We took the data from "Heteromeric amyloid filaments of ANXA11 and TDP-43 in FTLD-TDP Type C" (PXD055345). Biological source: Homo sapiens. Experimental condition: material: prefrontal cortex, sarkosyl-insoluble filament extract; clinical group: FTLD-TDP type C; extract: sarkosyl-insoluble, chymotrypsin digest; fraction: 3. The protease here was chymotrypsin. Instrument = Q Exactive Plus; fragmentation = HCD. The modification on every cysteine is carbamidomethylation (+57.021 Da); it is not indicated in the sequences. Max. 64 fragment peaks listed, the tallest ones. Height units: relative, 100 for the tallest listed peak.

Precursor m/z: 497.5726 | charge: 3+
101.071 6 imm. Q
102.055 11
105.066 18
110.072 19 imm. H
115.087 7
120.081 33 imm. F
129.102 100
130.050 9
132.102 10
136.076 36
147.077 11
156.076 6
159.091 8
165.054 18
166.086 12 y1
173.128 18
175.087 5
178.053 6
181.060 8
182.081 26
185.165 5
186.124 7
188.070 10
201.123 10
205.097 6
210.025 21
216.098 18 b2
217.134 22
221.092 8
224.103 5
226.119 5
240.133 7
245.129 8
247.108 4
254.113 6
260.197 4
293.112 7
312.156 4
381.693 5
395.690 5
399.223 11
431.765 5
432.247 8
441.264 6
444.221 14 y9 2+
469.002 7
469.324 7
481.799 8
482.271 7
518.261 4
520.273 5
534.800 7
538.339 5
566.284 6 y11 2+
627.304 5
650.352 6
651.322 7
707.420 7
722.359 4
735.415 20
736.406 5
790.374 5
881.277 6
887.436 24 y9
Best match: SQGSPFPSGHSGKAF
Certainty: 90%
Also possible: none close
Chemical formula: C66H95N19O21
Precursor mass error: +0.7 ppm
Matched intensity: 18%
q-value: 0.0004
Protein: Aryl hydrocarbon receptor nuclear translocator 2 (ARNT2, Q9HBZ2)
Position in protein: 523-537